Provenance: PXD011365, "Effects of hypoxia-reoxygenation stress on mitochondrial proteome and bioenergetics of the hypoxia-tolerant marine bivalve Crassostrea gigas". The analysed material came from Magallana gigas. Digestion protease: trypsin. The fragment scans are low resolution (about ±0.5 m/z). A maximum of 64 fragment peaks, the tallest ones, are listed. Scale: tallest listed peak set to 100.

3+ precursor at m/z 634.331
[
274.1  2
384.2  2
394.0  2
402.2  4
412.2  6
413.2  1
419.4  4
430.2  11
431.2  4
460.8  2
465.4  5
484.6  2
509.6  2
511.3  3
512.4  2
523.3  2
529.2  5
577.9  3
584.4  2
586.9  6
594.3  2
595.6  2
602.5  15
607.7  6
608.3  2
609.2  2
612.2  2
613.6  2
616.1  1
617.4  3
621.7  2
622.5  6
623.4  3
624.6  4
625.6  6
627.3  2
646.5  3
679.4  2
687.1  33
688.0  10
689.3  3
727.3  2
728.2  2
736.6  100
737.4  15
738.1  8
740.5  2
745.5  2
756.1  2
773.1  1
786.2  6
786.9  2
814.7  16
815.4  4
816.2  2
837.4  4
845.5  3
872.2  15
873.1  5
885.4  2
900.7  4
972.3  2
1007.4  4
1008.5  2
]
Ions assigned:
  523.3 y4+
  622.5 y5+ +V
  586.9 y10++
  687.1 y12++ +TV
  736.6 y13++ +V
  786.2 y14++ +V
  814.7 y15++ +G
  872.2 y16++ +D
  900.7 y17++ +G
  274.1 b3+ +TGD
  430.2 b5+ +GV
  529.2 b6+ +V
  412.2 b5-H2O+
  511.3 b6-H2O+
  602.5 a7+
  413.2 b5-H2O+ isotope
  431.2 b5+ isotope
Possible identities:
1. TGDGVVTVQDLHGVYNVK (secure, 99%)
Theoretical neutral mass: 1899.9690 Da | Share of listed intensity explained: 61% | Cleavages seen: 9 of 17 | Measured neutral mass: 1899.971 Da